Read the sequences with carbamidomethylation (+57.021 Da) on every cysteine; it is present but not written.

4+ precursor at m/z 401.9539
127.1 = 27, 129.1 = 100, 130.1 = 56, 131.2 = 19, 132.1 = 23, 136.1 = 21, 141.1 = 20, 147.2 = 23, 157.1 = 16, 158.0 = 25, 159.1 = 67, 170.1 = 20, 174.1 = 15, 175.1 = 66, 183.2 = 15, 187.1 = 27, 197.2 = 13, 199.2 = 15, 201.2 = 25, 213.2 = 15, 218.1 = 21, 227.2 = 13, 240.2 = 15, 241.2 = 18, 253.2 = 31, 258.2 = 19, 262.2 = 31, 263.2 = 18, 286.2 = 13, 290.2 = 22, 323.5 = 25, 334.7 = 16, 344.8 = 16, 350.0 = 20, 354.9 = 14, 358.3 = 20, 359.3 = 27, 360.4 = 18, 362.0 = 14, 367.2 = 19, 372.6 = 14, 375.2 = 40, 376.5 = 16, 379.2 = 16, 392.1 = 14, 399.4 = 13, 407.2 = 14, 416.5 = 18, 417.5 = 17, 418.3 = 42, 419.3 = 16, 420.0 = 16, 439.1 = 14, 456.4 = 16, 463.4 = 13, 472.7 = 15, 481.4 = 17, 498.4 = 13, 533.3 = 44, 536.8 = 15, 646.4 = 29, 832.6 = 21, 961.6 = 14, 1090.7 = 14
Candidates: {"VWTKEEGELDKDR": 0.99}
Modified residues: none; Elemental formula: C69H109N19O25; Calculated monoisotopic mass: 1603.7842 Da; Mass error: +1.4 ppm; Matched intensity: 30%; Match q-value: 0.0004; Protein match: Titin (TTN, Q8WZ42); Residues: 16064-16076; Taxon: Homo sapiens; Precursor neutral mass: 1603.786 Da; Order not fixed by the main ion series: V1-W2, T3-K4, G7-E8
Peak assignments: [(175.1, "y1+"), (290.2, "y2+"), (418.3, "y3+"), (533.3, "y4+"), (646.4, "y5+"), (832.6, "y7+"), (961.6, "y8+"), (481.4, "y8++"), (1090.7, "y9+"), (286.2, "b2+"), (498.4, "b4-NH3+"), (359.3, "a3+"), (258.2, "a2+ or b4++"), (536.8, "b9++ or y9-H2O++"), (159.1, "immonium W"), (419.3, "y3+ iso1")]

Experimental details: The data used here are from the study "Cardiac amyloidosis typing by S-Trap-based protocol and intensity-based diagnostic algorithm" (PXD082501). Taxon: Homo sapiens. Sample conditions: material: endomyocardial biopsy, amyloid-rich microdissected area; clinical group: cardiac amyloidosis; extract: S-Trap tryptic digest. Protein cleavage by trypsin. These are HCD spectra acquired on Orbitrap Fusion. Expect fragment mass errors of up to 0.5 m/z.